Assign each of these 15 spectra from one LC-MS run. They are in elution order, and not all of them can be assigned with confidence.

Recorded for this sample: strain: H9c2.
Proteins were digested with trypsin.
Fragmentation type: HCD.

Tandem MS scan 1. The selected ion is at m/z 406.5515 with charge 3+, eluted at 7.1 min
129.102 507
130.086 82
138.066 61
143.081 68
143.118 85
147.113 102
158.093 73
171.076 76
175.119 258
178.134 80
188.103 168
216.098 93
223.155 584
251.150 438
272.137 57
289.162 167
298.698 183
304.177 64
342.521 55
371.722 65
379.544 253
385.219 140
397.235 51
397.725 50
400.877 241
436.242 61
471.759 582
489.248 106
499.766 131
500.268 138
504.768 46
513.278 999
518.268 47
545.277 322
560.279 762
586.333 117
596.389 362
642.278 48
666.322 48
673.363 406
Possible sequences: {"KM[+15.9949]AERPTAAAR": "99%"}
Ions assigned:
158.093 → y1-NH3
175.119 → y1
371.722 → y7²⁺
385.219 → parent-CH4SO³⁺
400.877 → parent-NH3³⁺
436.242 → y8²⁺
471.759 → y9²⁺
513.278 → y10-CH4SO²⁺
545.277 → y10²⁺
586.333 → y6

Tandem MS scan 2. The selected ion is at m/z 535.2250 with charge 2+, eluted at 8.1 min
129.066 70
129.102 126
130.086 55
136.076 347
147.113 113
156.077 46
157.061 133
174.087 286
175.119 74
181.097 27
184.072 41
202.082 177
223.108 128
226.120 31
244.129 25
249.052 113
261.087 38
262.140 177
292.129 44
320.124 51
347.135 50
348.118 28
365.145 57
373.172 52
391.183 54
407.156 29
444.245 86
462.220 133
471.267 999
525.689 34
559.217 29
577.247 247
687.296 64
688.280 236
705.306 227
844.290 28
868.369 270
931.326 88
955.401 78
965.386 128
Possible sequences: {"NSYQDAEDK": "99%"}
Ions assigned:
129.102 → y1-H2O
130.086 → y1-NH3
136.076 → imm Y
147.113 → y1
174.087 → a2
184.072 → b2-H2O
202.082 → b2
244.129 → y2-H2O
262.140 → y2
292.129 → internal YQ
347.135 → b3-H2O
348.118 → b3-NH3
365.145 → b3
373.172 → y3-H2O
391.183 → y3
407.156 → internal YQD
462.220 → y4
577.247 → y5
687.296 → y6-H2O
688.280 → y6-NH3
705.306 → y6
868.369 → y7
955.401 → y8

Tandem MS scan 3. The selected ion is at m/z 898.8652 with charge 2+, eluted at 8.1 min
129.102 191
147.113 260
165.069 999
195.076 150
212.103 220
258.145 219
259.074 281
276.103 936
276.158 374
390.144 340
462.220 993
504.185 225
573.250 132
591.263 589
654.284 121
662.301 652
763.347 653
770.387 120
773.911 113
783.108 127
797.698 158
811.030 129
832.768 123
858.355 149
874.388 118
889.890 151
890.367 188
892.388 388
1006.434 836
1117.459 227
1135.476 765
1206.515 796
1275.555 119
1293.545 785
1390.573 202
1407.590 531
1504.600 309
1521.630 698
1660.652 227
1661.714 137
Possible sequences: {"M[+15.9949]QNNSAENETAEGEEK": "99%"}
Ions assigned:
129.102 → y1-H2O
147.113 → y1
212.103 → b2-CH4SO
258.145 → y2-H2O
259.074 → b2-NH3
276.103 → b2
276.158 → y2
390.144 → b3
462.220 → y4
504.185 → b4
573.250 → y5-H2O
591.263 → y5
662.301 → y6
763.347 → y7
874.388 → y8-H2O
892.388 → y8
1006.434 → y9
1117.459 → y10-H2O
1135.476 → y10
1206.515 → y11
1293.545 → y12
1390.573 → y13-NH3
1407.590 → y13
1504.600 → y14-NH3
1521.630 → y14

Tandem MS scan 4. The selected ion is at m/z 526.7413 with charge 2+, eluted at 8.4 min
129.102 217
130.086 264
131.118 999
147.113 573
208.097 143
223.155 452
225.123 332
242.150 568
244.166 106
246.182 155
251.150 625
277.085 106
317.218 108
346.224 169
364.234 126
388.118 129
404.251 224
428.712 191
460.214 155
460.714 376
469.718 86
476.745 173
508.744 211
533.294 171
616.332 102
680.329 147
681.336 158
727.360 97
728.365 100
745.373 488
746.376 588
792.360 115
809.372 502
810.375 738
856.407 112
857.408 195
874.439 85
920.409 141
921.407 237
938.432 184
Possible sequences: {"AAM[+15.9949]SDAM[+15.9949]VPK": "60%", "NQEKEEM[+15.9949]K selected as M+1": "15%"}
Different peptides fit this precursor.
Ions assigned under the best match:
129.102 → y1-H2O
130.086 → y1-NH3
147.113 → y1
244.166 → y2

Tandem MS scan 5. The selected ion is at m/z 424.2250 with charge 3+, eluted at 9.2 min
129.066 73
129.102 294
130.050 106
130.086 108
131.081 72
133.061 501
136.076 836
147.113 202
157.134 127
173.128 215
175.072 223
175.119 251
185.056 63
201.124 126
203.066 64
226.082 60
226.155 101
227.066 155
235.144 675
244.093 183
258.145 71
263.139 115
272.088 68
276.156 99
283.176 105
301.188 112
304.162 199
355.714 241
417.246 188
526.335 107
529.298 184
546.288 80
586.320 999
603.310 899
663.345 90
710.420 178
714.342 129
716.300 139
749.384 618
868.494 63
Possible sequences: {"DSSLSAPSPKPGK": "99%"}
Ions assigned:
129.102 → y1-H2O
130.086 → y1-NH3
147.113 → y1
175.072 → a2
185.056 → b2-H2O
203.066 → b2
272.088 → b3-H2O
283.176 → y3-H2O
301.188 → y3
355.714 → y7²⁺
526.335 → y5
710.420 → y7
868.494 → y9

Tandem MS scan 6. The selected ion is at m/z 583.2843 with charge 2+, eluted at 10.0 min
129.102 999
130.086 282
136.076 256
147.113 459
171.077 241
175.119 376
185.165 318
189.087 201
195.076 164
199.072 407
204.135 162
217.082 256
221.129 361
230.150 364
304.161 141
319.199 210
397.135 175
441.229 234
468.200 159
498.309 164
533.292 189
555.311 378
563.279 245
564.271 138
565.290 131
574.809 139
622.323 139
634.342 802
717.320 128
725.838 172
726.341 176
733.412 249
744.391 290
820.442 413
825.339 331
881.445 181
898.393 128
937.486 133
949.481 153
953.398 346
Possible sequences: {"ESESVTDVTAK": "99%"}
Ions assigned:
129.102 → y1-H2O
130.086 → y1-NH3
147.113 → y1
189.087 → a2
199.072 → b2-H2O
217.082 → b2
319.199 → y3
533.292 → y5
634.342 → y6
733.412 → y7
820.442 → y8
949.481 → y9

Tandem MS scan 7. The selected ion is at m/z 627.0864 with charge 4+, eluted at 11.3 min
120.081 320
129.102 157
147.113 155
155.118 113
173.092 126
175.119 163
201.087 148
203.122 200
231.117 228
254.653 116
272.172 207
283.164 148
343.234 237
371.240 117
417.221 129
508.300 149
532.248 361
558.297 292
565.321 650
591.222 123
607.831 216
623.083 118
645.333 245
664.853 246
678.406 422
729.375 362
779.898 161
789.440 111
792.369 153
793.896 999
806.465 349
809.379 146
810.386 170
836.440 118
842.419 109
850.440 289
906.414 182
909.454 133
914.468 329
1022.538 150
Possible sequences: {"HRPRPYPPNVNEEIQIGHVPR": "99%"}
Ions assigned:
175.119 → y1
254.653 → y4²⁺
272.172 → y2
283.164 → y5²⁺
371.240 → y3
508.300 → y4
558.297 → b9²⁺
565.321 → y5
607.831 → b10²⁺
664.853 → b11²⁺
678.406 → y6
729.375 → b12²⁺
793.896 → b13²⁺
806.465 → y7
850.440 → b14²⁺
914.468 → b15²⁺
Further peaks fit a co-eluting peptide: EAFNM[+15.9949]IDQNR/2 at m/z 627.28, with b2 201.087, y3 417.221, y4 532.248, y5 645.333, y6 792.369, y7 906.414

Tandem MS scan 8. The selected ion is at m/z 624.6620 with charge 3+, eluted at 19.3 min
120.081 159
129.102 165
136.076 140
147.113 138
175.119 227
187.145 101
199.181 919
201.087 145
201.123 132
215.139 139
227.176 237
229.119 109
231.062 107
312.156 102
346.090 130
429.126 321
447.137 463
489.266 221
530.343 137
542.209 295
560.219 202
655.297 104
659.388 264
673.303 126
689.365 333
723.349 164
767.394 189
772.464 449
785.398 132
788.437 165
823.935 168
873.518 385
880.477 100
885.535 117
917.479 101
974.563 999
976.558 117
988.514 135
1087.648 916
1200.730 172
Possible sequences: {"TPSLGEVTVAEVGWDALK": "90%"}
Ions assigned:
129.102 → y1-H2O
147.113 → y1
689.365 → y6
767.394 → b8-H2O
785.398 → b8
788.437 → y7
917.479 → y8
988.514 → y9

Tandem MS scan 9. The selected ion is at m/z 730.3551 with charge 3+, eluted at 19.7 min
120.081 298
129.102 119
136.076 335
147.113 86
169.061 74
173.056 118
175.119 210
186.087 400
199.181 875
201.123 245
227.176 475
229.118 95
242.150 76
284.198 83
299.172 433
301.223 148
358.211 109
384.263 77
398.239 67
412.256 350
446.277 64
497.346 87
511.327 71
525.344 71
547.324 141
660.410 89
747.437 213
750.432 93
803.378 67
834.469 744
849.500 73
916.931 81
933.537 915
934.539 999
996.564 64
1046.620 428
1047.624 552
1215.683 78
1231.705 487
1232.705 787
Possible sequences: {"DLQGAVDDLDADMKEVEAVR": "60%"}
Ions assigned:
175.119 → y1
201.123 → a2
229.118 → b2
803.378 → y14²⁺
916.931 → y17²⁺
Further peaks fit a co-eluting peptide: LIGQIVSSITASLR/2 at m/z 729.44, with b2 227.176, b3 284.198, b4 412.256, y7 747.437, y8 834.469, y9 933.537, y10 1046.620, y12 1231.705

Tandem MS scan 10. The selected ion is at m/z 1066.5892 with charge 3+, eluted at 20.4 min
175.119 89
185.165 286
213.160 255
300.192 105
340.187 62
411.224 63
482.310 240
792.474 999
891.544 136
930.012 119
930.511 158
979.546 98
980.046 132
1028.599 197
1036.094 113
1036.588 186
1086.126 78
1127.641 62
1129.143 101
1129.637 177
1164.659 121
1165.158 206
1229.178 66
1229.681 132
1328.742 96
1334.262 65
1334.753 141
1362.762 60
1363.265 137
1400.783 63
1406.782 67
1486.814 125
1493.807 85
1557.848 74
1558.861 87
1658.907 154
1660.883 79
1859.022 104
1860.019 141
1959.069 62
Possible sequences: {"VLSSSGPLEASVLVSITASASNVHVPGGVPPIR": "99%"}
Ions assigned:
175.119 → y1
185.165 → a2
213.160 → b2
300.192 → b3
340.187 → internal PLE
411.224 → internal PLEA
482.310 → y4
792.474 → y8
891.544 → y9
930.012 → y19²⁺
930.511 → y19²⁺ isotope
979.546 → y20²⁺
980.046 → y20²⁺ isotope
1028.599 → y10
1036.094 → y21²⁺
1036.588 → y21²⁺ isotope
1129.143 → y23²⁺
1129.637 → y23²⁺ isotope
1164.659 → y24²⁺
1165.158 → y24²⁺ isotope
1229.178 → y25²⁺
1229.681 → y25²⁺ isotope
1328.742 → y13
1334.262 → y27²⁺
1334.753 → y27²⁺ isotope
1362.762 → y28²⁺
1363.265 → y28²⁺ isotope
1486.814 → y15
1557.848 → y16
1558.861 → y16 isotope
1658.907 → y17
1859.022 → y19
1860.019 → y19 isotope

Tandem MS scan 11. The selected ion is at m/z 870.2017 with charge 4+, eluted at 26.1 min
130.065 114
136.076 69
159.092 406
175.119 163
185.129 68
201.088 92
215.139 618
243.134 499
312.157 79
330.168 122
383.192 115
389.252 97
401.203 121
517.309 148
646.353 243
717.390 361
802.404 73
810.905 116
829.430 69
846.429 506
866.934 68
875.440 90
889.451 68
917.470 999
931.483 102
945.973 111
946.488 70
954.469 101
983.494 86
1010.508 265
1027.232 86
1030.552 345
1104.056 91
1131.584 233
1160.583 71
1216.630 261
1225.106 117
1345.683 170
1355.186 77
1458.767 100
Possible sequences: {"LESALQQAEEFHSVVHTLLEWLAEAEQTLR": "90%"}
Ions assigned:
159.092 → imm W
175.119 → y1
185.129 → internal AL
201.088 → internal AE
215.139 → a2
243.134 → b2
312.157 → b3-H2O
330.168 → b3
383.192 → b4-H2O
389.252 → y3
401.203 → b4
517.309 → y4
646.353 → y5
717.390 → y6
846.429 → y7
917.470 → y8
946.488 → y16-NH3²⁺
1010.508 → b18²⁺
1030.552 → y9
1131.584 → b20²⁺
1216.630 → y10
1345.683 → y11
1458.767 → y12

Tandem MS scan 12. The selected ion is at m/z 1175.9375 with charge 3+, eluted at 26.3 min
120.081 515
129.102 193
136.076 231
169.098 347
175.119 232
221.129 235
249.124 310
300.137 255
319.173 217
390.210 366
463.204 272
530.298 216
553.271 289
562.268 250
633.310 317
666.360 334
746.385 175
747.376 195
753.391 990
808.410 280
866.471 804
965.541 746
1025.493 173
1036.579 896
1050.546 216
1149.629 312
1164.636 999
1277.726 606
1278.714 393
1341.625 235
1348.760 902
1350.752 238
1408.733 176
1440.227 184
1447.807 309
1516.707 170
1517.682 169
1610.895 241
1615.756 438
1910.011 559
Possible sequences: {"EKM[+15.9949]TQIMFETFNVPAMYVAIQAVLSLYASGR selected as M+1": "90%"}
Ions assigned:
120.081 → imm F
136.076 → imm Y
169.098 → internal PA
175.119 → y1
221.129 → internal TF-CO
249.124 → internal TF
300.137 → internal PAM
319.173 → y3
390.210 → y4
463.204 → internal PAMY
553.271 → y5
562.268 → internal PAMYV
633.310 → internal PAMYVA
666.360 → y6
747.376 → b6
753.391 → y7
866.471 → y8
965.541 → y9
1025.493 → b8
1036.579 → y10
1164.636 → y11
1277.726 → y12
1348.760 → y13
1610.895 → y15
1615.756 → b13
1910.011 → y18

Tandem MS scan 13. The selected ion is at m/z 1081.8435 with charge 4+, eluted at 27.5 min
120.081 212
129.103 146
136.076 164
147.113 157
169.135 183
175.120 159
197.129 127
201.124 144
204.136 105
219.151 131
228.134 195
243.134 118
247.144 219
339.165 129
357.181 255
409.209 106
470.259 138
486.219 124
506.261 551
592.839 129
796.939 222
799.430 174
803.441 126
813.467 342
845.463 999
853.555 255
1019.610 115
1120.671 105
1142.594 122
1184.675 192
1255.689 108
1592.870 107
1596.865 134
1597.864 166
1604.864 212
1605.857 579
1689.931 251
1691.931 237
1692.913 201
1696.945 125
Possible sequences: {"VFLSPDLELQLQNVVQELDLEIVPPPVDPSM[+15.9949]PVILNIGK": "90%"}
Ions assigned:
120.081 → imm F
129.103 → y1-H2O
147.113 → y1
169.135 → internal VP-CO
197.129 → internal VP
201.124 → internal LS
204.136 → y2
219.151 → a2
228.134 → internal VQ
243.134 → internal LE
247.144 → b2
409.209 → internal PPVD
470.259 → internal VQEL
486.219 → internal QELD
506.261 → internal PPPVD
592.839 → y11²⁺
796.939 → y15²⁺
813.467 → y16-CH4SO²⁺
845.463 → y16²⁺
853.555 → y8
1120.671 → y11-CH4SO
1142.594 → b10
1184.675 → y11
1255.689 → b11
1592.870 → y15
1596.865 → b14
1597.864 → b14 isotope
1689.931 → y16

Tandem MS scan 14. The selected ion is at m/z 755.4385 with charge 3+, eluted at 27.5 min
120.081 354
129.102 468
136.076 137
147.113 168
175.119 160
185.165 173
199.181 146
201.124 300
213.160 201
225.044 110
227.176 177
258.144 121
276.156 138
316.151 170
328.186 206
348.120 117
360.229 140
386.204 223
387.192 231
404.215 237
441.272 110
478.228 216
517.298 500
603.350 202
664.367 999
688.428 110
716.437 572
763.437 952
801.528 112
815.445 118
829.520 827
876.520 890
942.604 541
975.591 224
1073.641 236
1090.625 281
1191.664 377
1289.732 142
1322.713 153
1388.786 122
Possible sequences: {"FKDVLLLLMTDVLVFLQEK": "99%"}
Ions assigned:
120.081 → imm F
129.102 → y1-H2O
147.113 → y1
185.165 → internal VL-CO
199.181 → internal LL-CO
213.160 → internal VL
227.176 → internal LL
258.144 → y2-H2O
276.156 → y2
316.151 → internal TDV
328.186 → internal DVL
348.120 → internal MTD
360.229 → internal LVF
386.204 → y3-H2O
387.192 → y3-NH3
404.215 → y3
441.272 → internal DVLL
517.298 → y4
603.350 → b5
664.367 → y5
716.437 → b6
763.437 → y6
801.528 → a7
829.520 → b7
876.520 → y7
942.604 → b8
975.591 → y8
1073.641 → b9
1090.625 → y9
1191.664 → y10
1289.732 → b11
1322.713 → y11
1388.786 → b12

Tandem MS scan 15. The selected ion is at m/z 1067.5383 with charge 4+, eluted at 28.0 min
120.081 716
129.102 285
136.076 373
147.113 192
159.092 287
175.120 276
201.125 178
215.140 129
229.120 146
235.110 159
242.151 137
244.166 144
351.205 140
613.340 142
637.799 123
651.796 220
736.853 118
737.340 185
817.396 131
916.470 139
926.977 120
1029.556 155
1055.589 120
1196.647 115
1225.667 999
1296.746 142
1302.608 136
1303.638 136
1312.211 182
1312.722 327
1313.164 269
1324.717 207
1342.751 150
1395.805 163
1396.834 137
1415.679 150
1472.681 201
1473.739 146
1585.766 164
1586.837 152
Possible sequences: {"LDYSEFFTEDVGQLPGLTIWQIENFVPVLVEEAFHGK": "60%"}
Ions assigned:
120.081 → imm F
129.102 → y1-H2O
136.076 → imm Y
147.113 → y1
159.092 → imm W
201.125 → a2
215.140 → internal LT
229.120 → b2
242.151 → internal QL
613.340 → y11²⁺
817.396 → y7
916.470 → y8
1029.556 → y9
1225.667 → y11
1312.211 → y23²⁺
1312.722 → y23²⁺ isotope
1324.717 → y12